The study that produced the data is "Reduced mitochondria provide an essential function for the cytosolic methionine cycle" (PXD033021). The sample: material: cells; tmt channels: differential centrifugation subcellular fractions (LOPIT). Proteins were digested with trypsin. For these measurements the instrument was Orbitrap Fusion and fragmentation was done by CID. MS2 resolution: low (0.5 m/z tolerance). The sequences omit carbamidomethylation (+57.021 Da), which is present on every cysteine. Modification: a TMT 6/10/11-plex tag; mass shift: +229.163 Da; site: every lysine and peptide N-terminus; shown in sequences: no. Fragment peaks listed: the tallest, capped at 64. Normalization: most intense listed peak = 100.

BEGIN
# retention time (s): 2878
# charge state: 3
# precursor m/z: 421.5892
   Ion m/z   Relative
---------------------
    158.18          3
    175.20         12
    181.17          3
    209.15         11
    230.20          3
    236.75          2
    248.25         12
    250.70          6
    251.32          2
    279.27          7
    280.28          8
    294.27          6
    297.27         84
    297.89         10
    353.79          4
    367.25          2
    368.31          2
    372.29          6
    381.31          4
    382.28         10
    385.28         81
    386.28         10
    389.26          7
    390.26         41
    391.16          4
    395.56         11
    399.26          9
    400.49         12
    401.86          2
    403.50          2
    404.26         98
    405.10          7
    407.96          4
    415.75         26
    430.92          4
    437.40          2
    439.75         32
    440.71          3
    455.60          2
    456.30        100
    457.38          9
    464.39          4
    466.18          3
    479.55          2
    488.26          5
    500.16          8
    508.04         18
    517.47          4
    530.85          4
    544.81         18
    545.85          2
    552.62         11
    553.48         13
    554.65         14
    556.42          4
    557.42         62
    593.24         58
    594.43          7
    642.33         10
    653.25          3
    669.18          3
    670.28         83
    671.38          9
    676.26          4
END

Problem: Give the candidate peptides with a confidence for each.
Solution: AAQGLHAPLR
How sure: 0.99

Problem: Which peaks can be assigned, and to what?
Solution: 175.20 -> y1, 297.27 -> y5++, 353.79 -> y6++, 372.29 -> b2, 382.28 -> y7++, 385.28 -> y3, 386.28 -> y3 isotope, 404.26 -> b6++, 415.75 -> p-H2O+++, 439.75 -> b7++, 456.30 -> y4, 457.38 -> y4 isotope, 544.81 -> b9++, 557.42 -> b4, 593.24 -> y5, 594.43 -> y5 isotope, 670.28 -> b5, 671.38 -> b5 isotope

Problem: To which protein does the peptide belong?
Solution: Ribosome biogenesis protein BMS1 (PAPYR_7840, A0ABQ8UEF3), residues 1441 to 1450.